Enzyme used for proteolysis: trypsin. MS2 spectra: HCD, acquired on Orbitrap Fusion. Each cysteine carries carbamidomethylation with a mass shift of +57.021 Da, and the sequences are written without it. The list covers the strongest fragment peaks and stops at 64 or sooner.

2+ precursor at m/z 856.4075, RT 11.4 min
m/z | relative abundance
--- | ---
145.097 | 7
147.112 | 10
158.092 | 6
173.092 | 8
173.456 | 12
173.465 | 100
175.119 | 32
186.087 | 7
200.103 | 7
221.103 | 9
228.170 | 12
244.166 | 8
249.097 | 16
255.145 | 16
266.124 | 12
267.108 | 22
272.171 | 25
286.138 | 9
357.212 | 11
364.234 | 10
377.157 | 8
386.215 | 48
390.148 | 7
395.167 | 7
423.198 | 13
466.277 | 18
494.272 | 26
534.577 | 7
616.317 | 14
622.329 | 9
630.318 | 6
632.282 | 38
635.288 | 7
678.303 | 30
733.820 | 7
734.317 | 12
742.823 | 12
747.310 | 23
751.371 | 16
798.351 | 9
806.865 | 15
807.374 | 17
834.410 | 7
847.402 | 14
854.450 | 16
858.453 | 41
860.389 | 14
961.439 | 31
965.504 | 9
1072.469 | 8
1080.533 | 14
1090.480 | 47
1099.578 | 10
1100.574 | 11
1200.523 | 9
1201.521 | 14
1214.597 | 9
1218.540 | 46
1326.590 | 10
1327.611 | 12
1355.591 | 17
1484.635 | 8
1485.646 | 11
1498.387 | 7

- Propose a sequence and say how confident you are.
  VKEHQETLDMDNPR, secure, 99%

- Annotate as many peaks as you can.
  y1-NH3	158.09
y1	175.12
b2	228.17
internal-EH-H2O	249.10
y2-NH3	255.15
internal-HQ	266.12
internal-EH	267.11
y2	272.17
b3	357.21
internal-EHQ-H2O	377.16
y3	386.22
internal-EHQ	395.17
a4	466.28
b4	494.27
b5	622.33
y5	632.28
y11^2+	678.30
y12-H2O^2+	733.82
y12-NH3^2+	734.32
y12^2+	742.82
y6	747.31
b6	751.37
y13-NH3^2+	798.35
y13^2+	806.87
y13^2+ isotope	807.37
b7-H2O	834.41
prec-H2O^2+	847.40
y7	860.39
y8	961.44
b8	965.50
y9-H2O	1072.47
b9	1080.53
y9	1090.48
y10-H2O	1200.52
y10-NH3	1201.52
y10	1218.54
b11	1326.59
y11	1355.59
y12	1484.64
y12 isotope	1485.65

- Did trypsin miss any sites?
  Number missed: 1, directly after K2.

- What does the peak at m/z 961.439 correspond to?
  m/z 961.439 represents y8, namely the last 8 residues (TLDMDNPR), charge 1+.

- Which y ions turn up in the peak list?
  y1, y2, y3, y5, y6, y7, y8, y9, y10, y11, y12 and y13.

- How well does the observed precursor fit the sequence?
  Using the theoretical m/z of 856.4070, one obtains an error of +0.5 ppm.